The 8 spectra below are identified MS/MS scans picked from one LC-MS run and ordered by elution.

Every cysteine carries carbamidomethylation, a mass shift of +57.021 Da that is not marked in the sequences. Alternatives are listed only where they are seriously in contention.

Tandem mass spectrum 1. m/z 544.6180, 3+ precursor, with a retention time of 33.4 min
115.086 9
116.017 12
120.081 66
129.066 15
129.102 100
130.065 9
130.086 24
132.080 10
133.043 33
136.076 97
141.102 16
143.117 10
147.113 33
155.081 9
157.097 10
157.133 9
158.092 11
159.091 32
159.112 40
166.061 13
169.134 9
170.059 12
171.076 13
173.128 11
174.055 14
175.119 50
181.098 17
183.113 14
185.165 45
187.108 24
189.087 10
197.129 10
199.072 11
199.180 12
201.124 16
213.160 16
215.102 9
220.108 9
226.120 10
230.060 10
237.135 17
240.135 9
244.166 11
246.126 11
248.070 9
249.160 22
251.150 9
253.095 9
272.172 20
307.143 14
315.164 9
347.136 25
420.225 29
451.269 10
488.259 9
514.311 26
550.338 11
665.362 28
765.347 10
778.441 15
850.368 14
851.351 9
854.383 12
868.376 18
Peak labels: 136.076 [imm(Y)], 158.092 [y1-NH3], 159.112 [a2], 175.119 [y1], 187.108 [b2], 451.269 [y3], 550.338 [y4], 665.362 [y5], 765.347 [b7-H2O], 778.441 [y6]
Interpretation: SVDKHESALDVLYR
Probability: 90%
Molecular formula: C71H114N20O24
Mass error: +0.4 ppm
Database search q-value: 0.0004
Taxon: Elysia crispata

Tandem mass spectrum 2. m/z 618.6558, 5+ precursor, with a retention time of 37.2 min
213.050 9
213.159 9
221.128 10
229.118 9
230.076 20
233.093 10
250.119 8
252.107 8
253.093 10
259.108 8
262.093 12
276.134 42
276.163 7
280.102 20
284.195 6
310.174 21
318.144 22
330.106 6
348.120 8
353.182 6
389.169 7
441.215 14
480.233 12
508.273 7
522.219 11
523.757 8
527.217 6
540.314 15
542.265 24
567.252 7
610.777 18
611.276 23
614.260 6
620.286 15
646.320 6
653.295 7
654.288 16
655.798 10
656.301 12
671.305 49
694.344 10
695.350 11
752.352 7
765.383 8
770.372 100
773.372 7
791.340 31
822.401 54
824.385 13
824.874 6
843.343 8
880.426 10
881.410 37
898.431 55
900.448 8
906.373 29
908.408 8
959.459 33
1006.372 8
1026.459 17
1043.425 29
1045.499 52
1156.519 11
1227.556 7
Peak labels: 522.219 [y8(2+)], 567.252 [y4], 654.288 [y5], 791.340 [y6], 906.373 [y7], 1043.425 [y8], 1156.519 [y9], 1227.556 [y10]
Interpretation: GLDNYDSNSHTSNYFM[Oxidation]AIHDHSNYDR
Probability: 90%
Molecular formula: C130H181N39O48S
Mass error: -7.0 ppm
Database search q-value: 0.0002
Taxon: Elysia crispata

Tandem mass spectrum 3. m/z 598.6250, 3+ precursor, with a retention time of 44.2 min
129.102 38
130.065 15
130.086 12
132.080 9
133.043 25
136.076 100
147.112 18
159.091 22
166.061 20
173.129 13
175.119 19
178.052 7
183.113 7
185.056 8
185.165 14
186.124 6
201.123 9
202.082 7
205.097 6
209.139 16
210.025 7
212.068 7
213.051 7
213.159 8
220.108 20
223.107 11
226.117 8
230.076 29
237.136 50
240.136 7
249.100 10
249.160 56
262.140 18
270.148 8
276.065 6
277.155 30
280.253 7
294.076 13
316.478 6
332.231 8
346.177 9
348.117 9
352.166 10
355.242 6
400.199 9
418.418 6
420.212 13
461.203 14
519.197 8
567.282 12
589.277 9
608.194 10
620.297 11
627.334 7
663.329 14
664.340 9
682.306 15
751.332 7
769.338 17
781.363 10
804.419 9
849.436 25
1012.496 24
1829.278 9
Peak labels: 129.102 [y1-H2O], 130.086 [y1-NH3], 136.076 [imm(Y)], 147.112 [y1], 202.082 [a2], 212.068 [b2-H2O], 213.051 [b2-NH3], 230.076 [b2], 332.231 [y3], 663.329 [y6], 849.436 [y8], 1012.496 [y9]
Interpretation: DNYIYIYSVSEDGKK
Probability: 90%
Molecular formula: C81H120N18O28
Mass error: +0.7 ppm
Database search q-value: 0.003
Taxon: Elysia crispata

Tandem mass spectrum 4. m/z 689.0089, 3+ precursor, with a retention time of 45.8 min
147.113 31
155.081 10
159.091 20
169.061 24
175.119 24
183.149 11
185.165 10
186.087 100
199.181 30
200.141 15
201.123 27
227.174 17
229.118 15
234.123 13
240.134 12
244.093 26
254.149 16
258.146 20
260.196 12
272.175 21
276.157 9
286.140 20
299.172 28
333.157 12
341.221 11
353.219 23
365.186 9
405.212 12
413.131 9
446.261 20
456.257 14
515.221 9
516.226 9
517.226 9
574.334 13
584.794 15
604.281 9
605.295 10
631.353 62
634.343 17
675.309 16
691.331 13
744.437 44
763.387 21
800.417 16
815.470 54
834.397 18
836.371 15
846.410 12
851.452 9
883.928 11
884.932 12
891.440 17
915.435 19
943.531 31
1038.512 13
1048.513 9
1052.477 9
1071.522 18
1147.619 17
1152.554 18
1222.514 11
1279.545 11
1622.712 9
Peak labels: 147.113 [y1], 169.061 [b2-NH3], 186.087 [b2], 258.146 [y2-H2O], 276.157 [y2], 299.172 [b3], 446.261 [y4], 834.397 [y14(2+)], 851.452 [y7], 883.928 [y15(2+)]
Interpretation: ANLVTADEREDIYEGLEK
Probability: 90%
Molecular formula: C88H141N23O34
Mass error: +1.8 ppm
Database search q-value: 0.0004
Taxon: Elysia crispata
Probably mixed in: VEGFQALGGTGALR [z=2] - 175.119 [y1], 229.118 [b2], 286.140 [b3], 574.334 [y6], 631.353 [y7], 744.437 [y8], 815.470 [y9], 943.531 [y10], 1147.619 [y12]

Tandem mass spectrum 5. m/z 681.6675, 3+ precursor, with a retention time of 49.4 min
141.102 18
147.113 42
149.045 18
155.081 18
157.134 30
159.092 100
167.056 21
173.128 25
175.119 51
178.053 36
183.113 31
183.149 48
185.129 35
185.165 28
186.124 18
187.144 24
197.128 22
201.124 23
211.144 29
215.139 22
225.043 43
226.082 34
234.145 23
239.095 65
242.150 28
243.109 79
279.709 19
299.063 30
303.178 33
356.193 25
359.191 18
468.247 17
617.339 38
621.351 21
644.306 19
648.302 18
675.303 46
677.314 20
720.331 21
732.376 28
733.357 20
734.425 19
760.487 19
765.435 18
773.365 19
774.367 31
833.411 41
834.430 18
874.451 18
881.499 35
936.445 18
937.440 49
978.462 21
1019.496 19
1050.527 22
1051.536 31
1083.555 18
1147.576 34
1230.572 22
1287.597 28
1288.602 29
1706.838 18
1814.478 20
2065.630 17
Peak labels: 147.113 [y1], 159.092 [imm(W)], 226.082 [b2-NH3], 234.145 [y2], 243.109 [b2], 356.193 [b3], 468.247 [y4], 644.306 [y12(2+)], 720.331 [y6], 833.411 [y7], 1230.572 [y11], 1287.597 [y12], 1288.602 [y12 M+1]
Interpretation: NQITLWGPDGQIHDYASK
Probability: 99%
Molecular formula: C91H135N25O29
Mass error: -2.5 ppm
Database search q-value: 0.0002
Taxon: Elysia crispata

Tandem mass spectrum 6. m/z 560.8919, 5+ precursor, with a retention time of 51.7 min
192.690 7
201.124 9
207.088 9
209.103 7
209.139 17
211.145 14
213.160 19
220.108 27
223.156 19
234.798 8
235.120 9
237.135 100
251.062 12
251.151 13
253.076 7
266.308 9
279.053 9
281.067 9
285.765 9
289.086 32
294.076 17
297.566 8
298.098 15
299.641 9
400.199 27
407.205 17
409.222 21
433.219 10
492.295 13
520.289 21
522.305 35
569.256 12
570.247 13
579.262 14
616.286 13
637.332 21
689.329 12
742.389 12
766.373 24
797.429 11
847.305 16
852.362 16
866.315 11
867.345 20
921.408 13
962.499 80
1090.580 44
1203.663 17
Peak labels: 213.160 [b2], 407.205 [int. PTAH], 409.222 [y3], 433.219 [y7(2+)], 520.289 [int. PTAHI], 522.305 [y4], 569.256 [int. PLEND], 637.332 [y5], 766.373 [y6], 962.499 [y8], 1090.580 [y9], 1203.663 [y10]
Interpretation: VLCHPLENDLPTAHIKPVEDLAYR
Probability: 90%
Molecular formula: C125H198N34O37S
Mass error: -5.2 ppm
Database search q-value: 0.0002
Taxon: Elysia crispata

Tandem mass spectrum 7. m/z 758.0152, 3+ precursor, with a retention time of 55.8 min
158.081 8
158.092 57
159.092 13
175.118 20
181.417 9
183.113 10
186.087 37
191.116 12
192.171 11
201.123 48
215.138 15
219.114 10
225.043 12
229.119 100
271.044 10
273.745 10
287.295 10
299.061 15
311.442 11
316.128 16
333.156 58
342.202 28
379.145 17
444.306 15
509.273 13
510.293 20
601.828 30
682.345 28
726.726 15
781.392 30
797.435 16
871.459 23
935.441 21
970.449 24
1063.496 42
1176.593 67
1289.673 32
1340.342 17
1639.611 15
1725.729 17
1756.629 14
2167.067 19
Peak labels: 158.092 [a2], 175.118 [y1], 186.087 [b2], 316.128 [b3-NH3], 333.156 [b3], 379.145 [int. FAC], 444.306 [y3], 601.828 [y11(2+)], 781.392 [y14(2+)], 871.459 [y7-NH3], 970.449 [y17(2+)]
Interpretation: NAFACFDEDGTGVISEDRLR
Probability: 90%
Molecular formula: C95H146N28O35S
Mass error: +0.5 ppm
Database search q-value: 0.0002
Taxon: Elysia crispata

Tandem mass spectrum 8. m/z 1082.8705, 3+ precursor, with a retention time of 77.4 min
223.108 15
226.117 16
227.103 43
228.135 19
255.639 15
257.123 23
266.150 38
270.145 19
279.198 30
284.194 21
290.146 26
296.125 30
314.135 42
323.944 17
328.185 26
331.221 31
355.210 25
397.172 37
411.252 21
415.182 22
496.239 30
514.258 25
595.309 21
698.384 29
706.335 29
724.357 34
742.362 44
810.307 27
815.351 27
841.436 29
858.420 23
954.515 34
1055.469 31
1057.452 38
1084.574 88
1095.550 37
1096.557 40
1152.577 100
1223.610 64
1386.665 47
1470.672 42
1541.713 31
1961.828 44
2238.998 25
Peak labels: 226.117 [int. AGP], 284.194 [int. VIA], 296.125 [int. PES-H2O], 314.135 [int. PES], 328.185 [b3], 355.210 [y3], 415.182 [int. PEST], 724.357 [b7-H2O], 742.362 [b7], 841.436 [b8], 954.515 [b9], 1095.550 [y9], 1096.557 [y9 M+1], 1152.577 [y10], 1223.610 [y11], 1386.665 [y12], 1541.713 [b28-H2O(2+)]
Interpretation: VLDPESTVIAIFPSPM[Oxidation]M[Oxidation]YAGPTEVQWHAK
Probability: 85%
Close rivals: other (prob. 15%)
Molecular formula: C148H224N34O44S2
Mass error: +3.7 ppm
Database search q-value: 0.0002
Taxon: Elysia crispata

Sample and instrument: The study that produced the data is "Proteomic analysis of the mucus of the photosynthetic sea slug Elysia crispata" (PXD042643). The sample comes from Elysia crispata. The study characterises the protein composition of mucus secreted by the photosynthetic sea slug Elysia crispata. Mucus was collected from laboratory-reared adults as three pooled samples (seven animals each) to assess sampling reproducibility and annotate mucus protein functions. Conditions of this sample: material: mucus; time: adult. The protease here was trypsin. Spectra from Q Exactive, fragmentation method HCD.